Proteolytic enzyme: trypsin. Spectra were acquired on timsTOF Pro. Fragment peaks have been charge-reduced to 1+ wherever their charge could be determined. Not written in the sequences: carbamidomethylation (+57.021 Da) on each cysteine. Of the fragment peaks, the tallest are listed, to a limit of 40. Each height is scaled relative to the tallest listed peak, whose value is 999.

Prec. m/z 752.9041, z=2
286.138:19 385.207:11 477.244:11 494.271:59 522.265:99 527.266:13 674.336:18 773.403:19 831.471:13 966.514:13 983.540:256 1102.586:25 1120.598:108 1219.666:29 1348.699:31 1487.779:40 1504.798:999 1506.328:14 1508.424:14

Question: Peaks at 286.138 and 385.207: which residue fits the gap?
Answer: Here the gap is 99.069, a match for valine (V) with its residue mass of 99.068.

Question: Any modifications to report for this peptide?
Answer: None to report.

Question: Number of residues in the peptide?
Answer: It has 13 residues.

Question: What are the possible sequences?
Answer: GVEVHPLVFHTNR (confidence 0.99)

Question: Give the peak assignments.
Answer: 1504.798 = parent, 983.540 = y8, 1120.598 = y9, 522.265 = b5, 494.271 = a5, 1348.699 = y11, 1219.666 = y10, 1102.586 = y9-H2O, 773.403 = y6, 286.138 = b3, 674.336 = y5, 831.471 = b8, 527.266 = y4, 966.514 = y8-NH3, 385.207 = b4